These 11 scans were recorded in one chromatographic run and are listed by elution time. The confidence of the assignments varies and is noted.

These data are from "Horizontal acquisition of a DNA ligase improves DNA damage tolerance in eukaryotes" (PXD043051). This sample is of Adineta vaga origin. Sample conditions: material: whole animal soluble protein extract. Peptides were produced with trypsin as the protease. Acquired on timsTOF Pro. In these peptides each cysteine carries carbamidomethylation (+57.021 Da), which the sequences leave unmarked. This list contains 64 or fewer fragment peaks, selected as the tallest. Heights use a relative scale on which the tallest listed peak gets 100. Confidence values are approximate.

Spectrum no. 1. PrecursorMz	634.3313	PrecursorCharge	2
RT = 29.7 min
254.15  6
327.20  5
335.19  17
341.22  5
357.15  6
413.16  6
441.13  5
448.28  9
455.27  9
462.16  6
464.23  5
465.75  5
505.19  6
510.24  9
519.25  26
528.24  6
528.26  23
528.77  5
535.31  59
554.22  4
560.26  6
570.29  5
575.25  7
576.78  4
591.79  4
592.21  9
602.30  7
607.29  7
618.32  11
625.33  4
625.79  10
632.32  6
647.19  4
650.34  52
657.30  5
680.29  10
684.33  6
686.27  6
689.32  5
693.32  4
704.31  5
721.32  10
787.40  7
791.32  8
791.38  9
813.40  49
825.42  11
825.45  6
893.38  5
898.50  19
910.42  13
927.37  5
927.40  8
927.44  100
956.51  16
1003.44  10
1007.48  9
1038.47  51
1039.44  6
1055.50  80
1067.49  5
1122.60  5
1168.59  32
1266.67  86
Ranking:
1. VLQNYDSISTK (confident)
Modified residues: none
Precursor mass error: +1.9 ppm
Peak annotations: 335.19 -> y3, 448.28 -> y4, 535.31 -> y5, 650.34 -> y6, 813.40 -> y7, 927.44 -> y8, 464.23 -> y8 2+, 1055.50 -> y9, 528.26 -> y9 2+, 1168.59 -> y10, 341.22 -> b3, 455.27 -> b4, 618.32 -> b5, 632.32 -> y6-H2O, 910.42 -> y8-NH3, 1038.47 -> y9-NH3, 519.25 -> y9-H2O 2+, 625.33 -> precursor-H2O 2+

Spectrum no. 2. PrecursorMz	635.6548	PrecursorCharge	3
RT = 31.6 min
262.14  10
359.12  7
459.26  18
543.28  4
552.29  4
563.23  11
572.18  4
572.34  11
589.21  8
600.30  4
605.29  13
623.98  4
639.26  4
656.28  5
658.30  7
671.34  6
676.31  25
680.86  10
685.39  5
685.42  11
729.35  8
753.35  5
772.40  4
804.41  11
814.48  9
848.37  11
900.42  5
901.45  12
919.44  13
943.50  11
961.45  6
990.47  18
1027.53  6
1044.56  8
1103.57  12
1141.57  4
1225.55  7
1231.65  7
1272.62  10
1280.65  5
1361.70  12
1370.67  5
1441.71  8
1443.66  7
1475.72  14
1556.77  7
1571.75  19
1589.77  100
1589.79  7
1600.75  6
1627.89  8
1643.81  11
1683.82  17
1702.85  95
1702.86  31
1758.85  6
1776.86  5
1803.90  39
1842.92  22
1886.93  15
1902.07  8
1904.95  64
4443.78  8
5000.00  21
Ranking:
1. TTINDEKLADKIDADDK (confident)
Modified residues: none
Precursor mass error: +2.7 ppm
Peak annotations: 262.14 -> y2, 563.23 -> y5, 676.31 -> y6, 804.41 -> y7, 919.44 -> y8, 990.47 -> y9, 1103.57 -> y10, 552.29 -> y10 2+, 1231.65 -> y11, 680.86 -> y12 2+, 1475.72 -> y13, 1589.77 -> y14, 1702.85 -> y15, 1803.90 -> y16, 1643.81 -> b15, 1758.85 -> b16, 658.30 -> y6-H2O, 543.28 -> y10-H2O 2+, 1571.75 -> y14-H2O, 656.28 -> b6-H2O, 1904.95 -> precursor, 359.12 -> NDE internal

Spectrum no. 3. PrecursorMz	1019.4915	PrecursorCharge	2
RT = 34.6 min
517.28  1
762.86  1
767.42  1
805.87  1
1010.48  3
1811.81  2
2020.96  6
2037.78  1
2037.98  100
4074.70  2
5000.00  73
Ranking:
1. IISNSPADQCGQLHINDR (tentative)
Peak annotations: 517.28 -> y4, 767.42 -> y6, 805.87 -> y14 2+, 1811.81 -> y16, 1010.48 -> precursor-H2O 2+, 2037.98 -> precursor

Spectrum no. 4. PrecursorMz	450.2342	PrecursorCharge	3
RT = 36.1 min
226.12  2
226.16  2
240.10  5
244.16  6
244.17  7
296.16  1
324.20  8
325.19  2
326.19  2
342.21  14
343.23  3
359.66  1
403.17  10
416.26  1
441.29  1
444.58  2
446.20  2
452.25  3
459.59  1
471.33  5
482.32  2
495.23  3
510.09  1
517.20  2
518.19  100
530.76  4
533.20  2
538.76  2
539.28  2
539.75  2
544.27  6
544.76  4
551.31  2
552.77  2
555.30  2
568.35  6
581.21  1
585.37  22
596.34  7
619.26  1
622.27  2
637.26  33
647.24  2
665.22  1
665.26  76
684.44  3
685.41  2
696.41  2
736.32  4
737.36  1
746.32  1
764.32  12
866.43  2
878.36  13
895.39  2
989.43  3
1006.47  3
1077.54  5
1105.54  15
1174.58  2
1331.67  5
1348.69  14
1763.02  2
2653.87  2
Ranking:
1. [Gln->pyro-Glu]-QQYDFVNKVPK (confident)
Modified residues: cyclisation to pyroglutamate on the N-terminus
Precursor mass error: -1.1 ppm
Peak annotations: 244.17 -> y2, 343.23 -> y3, 471.33 -> y4, 585.37 -> y5, 684.44 -> y6, 416.26 -> y7 2+, 555.30 -> y9 2+, 240.10 -> b2, 403.17 -> b3, 518.19 -> b4, 665.26 -> b5, 764.32 -> b6, 878.36 -> b7, 1006.47 -> b8, 1105.54 -> b9, 568.35 -> y5-NH3, 647.24 -> b5-H2O, 746.32 -> b6-H2O, 989.43 -> b8-NH3, 544.27 -> b9-H2O 2+, 544.76 -> b9-NH3 2+, 637.26 -> a5, 1077.54 -> a9, 1348.69 -> precursor, 342.21 -> VNK internal

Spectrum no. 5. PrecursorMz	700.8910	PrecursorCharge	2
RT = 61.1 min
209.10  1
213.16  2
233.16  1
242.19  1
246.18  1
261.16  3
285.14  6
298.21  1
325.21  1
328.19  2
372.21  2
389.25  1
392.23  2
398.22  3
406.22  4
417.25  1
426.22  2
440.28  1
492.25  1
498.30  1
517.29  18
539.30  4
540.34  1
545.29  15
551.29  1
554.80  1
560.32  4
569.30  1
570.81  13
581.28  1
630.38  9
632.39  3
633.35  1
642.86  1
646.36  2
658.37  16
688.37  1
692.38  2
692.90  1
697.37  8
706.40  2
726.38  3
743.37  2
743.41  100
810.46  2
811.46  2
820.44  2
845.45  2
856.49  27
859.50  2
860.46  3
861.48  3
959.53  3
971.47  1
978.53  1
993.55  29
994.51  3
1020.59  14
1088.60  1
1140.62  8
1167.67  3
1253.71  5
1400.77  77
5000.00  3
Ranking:
1. FIFHLPQTIER (confident)
Modified residues: none
Precursor mass error: +4.4 ppm
Peak annotations: 417.25 -> y3, 646.36 -> y5, 743.41 -> y6, 372.21 -> y6 2+, 856.49 -> y7, 993.55 -> y8, 1140.62 -> y9, 570.81 -> y9 2+, 1253.71 -> y10, 261.16 -> b2, 545.29 -> b4, 658.37 -> b5, 726.38 -> y6-NH3, 233.16 -> a2, 517.29 -> a4, 630.38 -> a5, 692.38 -> precursor-NH3 2+, 1400.77 -> precursor, 285.14 -> FH internal, 398.22 -> IFH internal

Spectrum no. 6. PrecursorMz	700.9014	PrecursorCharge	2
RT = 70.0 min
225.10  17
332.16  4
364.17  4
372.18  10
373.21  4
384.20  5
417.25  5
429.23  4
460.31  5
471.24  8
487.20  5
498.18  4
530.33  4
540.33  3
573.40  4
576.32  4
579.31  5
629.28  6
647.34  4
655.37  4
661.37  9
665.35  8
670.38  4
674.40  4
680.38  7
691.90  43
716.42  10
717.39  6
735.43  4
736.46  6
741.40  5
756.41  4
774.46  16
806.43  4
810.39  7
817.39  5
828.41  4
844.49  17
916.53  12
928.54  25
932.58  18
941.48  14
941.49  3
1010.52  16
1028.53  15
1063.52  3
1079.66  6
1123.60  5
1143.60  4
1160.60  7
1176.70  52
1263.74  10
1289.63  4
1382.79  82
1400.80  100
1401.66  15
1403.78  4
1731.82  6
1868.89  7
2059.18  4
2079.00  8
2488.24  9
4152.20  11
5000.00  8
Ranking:
1. HSPFPVYLSILK (confident)
Modified residues: none
Precursor mass error: +1.3 ppm
Peak annotations: 460.31 -> y4, 573.40 -> y5, 736.46 -> y6, 932.58 -> y8, 1079.66 -> y9, 540.33 -> y9 2+, 1176.70 -> y10, 1263.74 -> y11, 225.10 -> b2, 665.35 -> b6, 828.41 -> b7, 941.49 -> b8, 471.24 -> b8 2+, 1028.53 -> b9, 647.34 -> b6-H2O, 810.39 -> b7-H2O, 1010.52 -> b9-H2O, 1123.60 -> b10-H2O, 691.90 -> precursor-H2O 2+, 1400.80 -> precursor, 332.16 -> SPF internal, 717.39 -> PFPVYL internal

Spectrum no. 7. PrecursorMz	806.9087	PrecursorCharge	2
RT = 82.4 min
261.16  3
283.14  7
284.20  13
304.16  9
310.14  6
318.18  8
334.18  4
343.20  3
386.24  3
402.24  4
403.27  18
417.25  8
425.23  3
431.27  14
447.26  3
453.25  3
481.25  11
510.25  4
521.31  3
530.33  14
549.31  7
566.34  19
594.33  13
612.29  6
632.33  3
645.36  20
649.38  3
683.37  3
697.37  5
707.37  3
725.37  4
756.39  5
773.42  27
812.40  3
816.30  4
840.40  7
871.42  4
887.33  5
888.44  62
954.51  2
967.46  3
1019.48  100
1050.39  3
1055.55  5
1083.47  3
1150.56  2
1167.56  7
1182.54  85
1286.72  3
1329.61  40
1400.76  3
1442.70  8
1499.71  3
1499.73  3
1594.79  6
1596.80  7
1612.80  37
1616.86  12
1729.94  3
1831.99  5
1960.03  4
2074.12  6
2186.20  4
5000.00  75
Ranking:
1. LGLFYMDQDLIER (confident)
Modified residues: none
Precursor mass error: +3.8 ppm
Peak annotations: 304.16 -> y2, 417.25 -> y3, 530.33 -> y4, 645.36 -> y5, 773.42 -> y6, 888.44 -> y7, 1019.48 -> y8, 510.25 -> y8 2+, 1182.54 -> y9, 1329.61 -> y10, 1442.70 -> y11, 1499.73 -> y12, 284.20 -> b3, 431.27 -> b4, 594.33 -> b5, 725.37 -> b6, 840.40 -> b7, 1083.47 -> b9, 756.39 -> y6-NH3, 871.42 -> y7-NH3, 403.27 -> a4, 566.34 -> a5, 697.37 -> a6, 812.40 -> a7, 1612.80 -> precursor, 261.16 -> LF internal, 318.18 -> GLF internal, 481.25 -> GLFY internal

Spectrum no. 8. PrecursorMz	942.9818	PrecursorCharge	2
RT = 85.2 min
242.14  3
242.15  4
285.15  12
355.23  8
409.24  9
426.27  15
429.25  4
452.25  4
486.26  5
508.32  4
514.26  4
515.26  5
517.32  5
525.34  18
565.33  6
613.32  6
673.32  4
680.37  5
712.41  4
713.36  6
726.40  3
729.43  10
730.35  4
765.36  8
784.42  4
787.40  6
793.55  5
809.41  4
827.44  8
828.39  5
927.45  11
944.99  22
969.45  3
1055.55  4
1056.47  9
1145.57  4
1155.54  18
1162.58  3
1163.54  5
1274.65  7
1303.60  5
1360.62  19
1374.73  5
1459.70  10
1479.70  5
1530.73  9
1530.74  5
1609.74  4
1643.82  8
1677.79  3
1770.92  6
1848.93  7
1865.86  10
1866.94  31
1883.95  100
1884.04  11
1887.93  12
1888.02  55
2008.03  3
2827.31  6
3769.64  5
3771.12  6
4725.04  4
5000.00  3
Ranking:
1. QLLAVGFNDGSLSMFTGK (tentative)
2. QLLAVGFNDGSISMFTGK (tentative)
Peak annotations (first sequence): 452.25 -> y4, 927.45 -> y9, 1303.60 -> y12, 1360.62 -> y13, 1459.70 -> y14, 730.35 -> y14 2+, 1530.73 -> y15, 1643.82 -> y16, 242.15 -> b2, 355.23 -> b3, 426.27 -> b4, 525.34 -> b5, 729.43 -> b7, 409.24 -> b4-NH3, 508.32 -> b5-NH3, 565.33 -> b6-NH3, 712.41 -> b7-NH3

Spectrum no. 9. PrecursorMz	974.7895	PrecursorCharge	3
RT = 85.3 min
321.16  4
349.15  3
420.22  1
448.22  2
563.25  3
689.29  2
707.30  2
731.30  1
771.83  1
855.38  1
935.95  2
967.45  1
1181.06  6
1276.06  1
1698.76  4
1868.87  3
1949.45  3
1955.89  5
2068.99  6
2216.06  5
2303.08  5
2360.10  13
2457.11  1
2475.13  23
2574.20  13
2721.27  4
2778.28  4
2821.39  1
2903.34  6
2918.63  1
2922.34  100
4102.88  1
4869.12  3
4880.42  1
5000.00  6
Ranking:
1. SGGFVDGSFLSGIRPQEYFFHCMAGR (confident)
Modified residues: only the fixed ones
Precursor mass error: +3.0 ppm
Peak annotations: 731.30 -> y6, 771.83 -> y12 2+, 1698.76 -> y13, 1868.87 -> y15, 1955.89 -> y16, 2068.99 -> y17, 2216.06 -> y18, 2303.08 -> y19, 2360.10 -> y20, 2475.13 -> y21, 2574.20 -> y22, 2721.27 -> y23, 2778.28 -> y24, 349.15 -> b4, 448.22 -> b5, 563.25 -> b6, 707.30 -> b8, 967.45 -> b10, 2457.11 -> y21-H2O, 689.29 -> b8-H2O, 321.16 -> a4, 420.22 -> a5, 2922.34 -> precursor

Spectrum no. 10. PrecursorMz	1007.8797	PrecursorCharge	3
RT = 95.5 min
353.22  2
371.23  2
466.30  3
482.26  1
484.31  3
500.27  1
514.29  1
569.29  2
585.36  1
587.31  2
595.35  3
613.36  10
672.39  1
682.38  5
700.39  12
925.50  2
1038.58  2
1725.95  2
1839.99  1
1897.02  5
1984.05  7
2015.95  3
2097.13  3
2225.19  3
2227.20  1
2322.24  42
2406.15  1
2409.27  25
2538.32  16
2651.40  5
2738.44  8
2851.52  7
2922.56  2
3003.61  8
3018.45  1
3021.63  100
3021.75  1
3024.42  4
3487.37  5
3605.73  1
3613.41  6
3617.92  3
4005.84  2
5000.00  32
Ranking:
1. VALSLESPQLSGNPLSIIGELTIDRENR (fairly confident)
Modified residues: none
Precursor mass error: +1.0 ppm
Peak annotations: 1725.95 -> y15, 1839.99 -> y16, 1897.02 -> y17, 1984.05 -> y18, 2097.13 -> y19, 2225.19 -> y20, 2322.24 -> y21, 2409.27 -> y22, 2538.32 -> y23, 2651.40 -> y24, 2738.44 -> y25, 2851.52 -> y26, 2922.56 -> y27, 371.23 -> b4, 484.31 -> b5, 613.36 -> b6, 700.39 -> b7, 925.50 -> b9, 1038.58 -> b10, 353.22 -> b4-H2O, 466.30 -> b5-H2O, 595.35 -> b6-H2O, 682.38 -> b7-H2O, 585.36 -> a6, 672.39 -> a7, 3021.63 -> precursor

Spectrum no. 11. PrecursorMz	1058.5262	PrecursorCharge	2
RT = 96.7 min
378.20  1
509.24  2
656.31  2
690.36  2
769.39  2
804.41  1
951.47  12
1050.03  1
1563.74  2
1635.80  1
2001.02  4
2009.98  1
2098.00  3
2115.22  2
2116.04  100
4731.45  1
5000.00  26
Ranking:
1. DVPGIAHFLEHMLFMGSSK (fairly confident)
Modified residues: none
Precursor mass error: +4.6 ppm
Peak annotations: 378.20 -> y4, 509.24 -> y5, 656.31 -> y6, 769.39 -> y7, 1563.74 -> y13, 951.47 -> y17 2+, 2001.02 -> y18, 690.36 -> b7, 804.41 -> b14 2+, 2116.04 -> precursor